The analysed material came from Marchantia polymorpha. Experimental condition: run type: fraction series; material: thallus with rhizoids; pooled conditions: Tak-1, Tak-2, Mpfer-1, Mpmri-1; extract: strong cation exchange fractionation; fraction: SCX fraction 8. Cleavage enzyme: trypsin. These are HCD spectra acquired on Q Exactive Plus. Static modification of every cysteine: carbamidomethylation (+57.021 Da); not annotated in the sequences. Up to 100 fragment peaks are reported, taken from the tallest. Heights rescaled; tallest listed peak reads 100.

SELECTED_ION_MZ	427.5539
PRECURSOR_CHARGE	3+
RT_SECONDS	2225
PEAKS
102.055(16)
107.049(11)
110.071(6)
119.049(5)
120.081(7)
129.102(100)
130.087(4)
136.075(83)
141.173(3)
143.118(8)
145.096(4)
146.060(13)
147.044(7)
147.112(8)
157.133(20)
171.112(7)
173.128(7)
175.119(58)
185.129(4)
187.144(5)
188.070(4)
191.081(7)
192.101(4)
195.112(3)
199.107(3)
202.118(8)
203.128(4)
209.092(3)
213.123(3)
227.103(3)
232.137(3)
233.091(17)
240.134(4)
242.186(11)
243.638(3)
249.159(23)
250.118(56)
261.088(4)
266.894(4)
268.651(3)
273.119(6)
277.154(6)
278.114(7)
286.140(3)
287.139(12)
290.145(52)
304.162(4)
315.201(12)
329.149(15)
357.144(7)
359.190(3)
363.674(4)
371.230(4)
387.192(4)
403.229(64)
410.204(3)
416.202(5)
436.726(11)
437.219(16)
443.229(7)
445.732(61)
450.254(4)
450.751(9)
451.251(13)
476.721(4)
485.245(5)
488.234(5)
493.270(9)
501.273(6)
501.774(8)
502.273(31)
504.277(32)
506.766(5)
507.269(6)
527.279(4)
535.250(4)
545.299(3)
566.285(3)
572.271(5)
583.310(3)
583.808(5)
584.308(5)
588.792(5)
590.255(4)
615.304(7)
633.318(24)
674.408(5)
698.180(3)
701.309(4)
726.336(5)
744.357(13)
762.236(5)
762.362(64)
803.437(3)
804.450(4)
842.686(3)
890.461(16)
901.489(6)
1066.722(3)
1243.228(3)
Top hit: NYIKEETLDR - 99%
Formula: C55H89N15O20 | Theoretical neutral mass: 1279.6408 Da | Residues whose order the peaks leave open: none
Assignments:
136.075: imm(Y)
403.229: y3+
762.362: y6+
445.732: y7++
175.119: y1+
250.118: a2+
290.145: y2+
504.277: y4+
502.273: y8++
633.318: y5+
249.159: internal-YI-CO
102.055: imm(E)
437.219: y7-NH3++
890.461: y7+
744.357: y6-H2O+
242.186: internal-IK
436.726: y7-H2O++
493.270: y8-H2O++
202.118: y3++
278.114: b2+
615.304: y5-H2O+
273.119: y2-NH3+
277.154: internal-YI
488.234: internal-KEET
584.308: y9++ 13C
583.808: y9++
261.088: b2-NH3+
371.230: internal-IKE
243.638: y4-H2O++